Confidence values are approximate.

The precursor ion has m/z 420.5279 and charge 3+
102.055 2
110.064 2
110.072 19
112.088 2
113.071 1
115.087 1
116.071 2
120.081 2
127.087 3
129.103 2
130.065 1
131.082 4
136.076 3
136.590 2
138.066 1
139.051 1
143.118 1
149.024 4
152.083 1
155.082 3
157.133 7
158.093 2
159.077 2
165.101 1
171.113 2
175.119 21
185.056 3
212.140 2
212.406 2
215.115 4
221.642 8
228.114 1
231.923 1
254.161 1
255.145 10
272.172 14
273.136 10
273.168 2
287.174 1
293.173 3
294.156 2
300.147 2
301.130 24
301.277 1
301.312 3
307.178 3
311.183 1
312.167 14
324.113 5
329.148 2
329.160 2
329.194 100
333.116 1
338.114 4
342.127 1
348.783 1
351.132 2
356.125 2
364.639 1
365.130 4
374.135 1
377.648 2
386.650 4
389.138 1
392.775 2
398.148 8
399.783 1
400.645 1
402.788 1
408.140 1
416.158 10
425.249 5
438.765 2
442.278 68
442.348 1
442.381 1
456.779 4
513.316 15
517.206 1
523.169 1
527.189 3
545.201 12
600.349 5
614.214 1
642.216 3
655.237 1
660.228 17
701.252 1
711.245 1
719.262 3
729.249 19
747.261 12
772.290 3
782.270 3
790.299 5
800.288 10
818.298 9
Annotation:
- 102.055: E immonium
- 110.072: H immonium
- 112.088: R-NH3 immonium
- 127.087: internal-GP-CO
- 131.082: internal-SA-CO
- 136.076: Y immonium
- 136.590: y2(2+)
- 143.118: internal-IG-CO
- 155.082: internal-GP
- 158.093: y1-NH3
- 159.077: internal-SA
- 165.101: y3(2+)
- 171.113: internal-IG
- 175.119: y1
- 221.642: y4(2+)
- 254.161: y2-H2O
- 255.145: y2-NH3
- 272.172: y2
- 273.136: a2
- 301.130: b2
- 311.183: y3-H2O
- 312.167: y3-NH3
- 329.194: y3
- 365.130: b6-H2O(2+)
- 374.135: b6(2+)
- 398.148: b3-H2O
- 400.645: b7-H2O(2+)
- 408.140: internal-YDE
- 416.158: b3
- 425.249: y4-NH3
- 442.278: y4
- 513.316: y5
- 517.206: a4
- 523.169: internal-YDED
- 527.189: b4-H2O
- 545.201: b4
- 600.349: y6
- 642.216: b5-H2O
- 660.228: b5
- 719.262: a6
- 729.249: b6-H2O
- 747.261: b6
- 790.299: a7
- 800.288: b7-H2O
- 818.298: b7
First choice: HYDEDSAIGPR
P(correct): 99%
Modified residues: none
Error: +3.2 ppm
Share of listed intensity explained: 81%
Backbone bonds with an ion: 9 of 10
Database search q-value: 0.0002
Organism: Homo sapiens
Measured neutral mass: 1258.562 Da

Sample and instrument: The sample comes from Homo sapiens. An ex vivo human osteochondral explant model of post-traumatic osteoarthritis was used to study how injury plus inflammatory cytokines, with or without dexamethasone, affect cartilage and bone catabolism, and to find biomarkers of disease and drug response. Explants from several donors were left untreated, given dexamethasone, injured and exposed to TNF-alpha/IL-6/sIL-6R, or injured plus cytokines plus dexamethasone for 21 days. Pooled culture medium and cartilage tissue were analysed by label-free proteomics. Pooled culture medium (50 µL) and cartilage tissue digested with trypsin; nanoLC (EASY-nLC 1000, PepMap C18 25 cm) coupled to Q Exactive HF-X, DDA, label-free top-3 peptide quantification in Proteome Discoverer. Proteolysis: trypsin. Acquisition details: instrument Q Exactive HF-X, fragmentation HCD.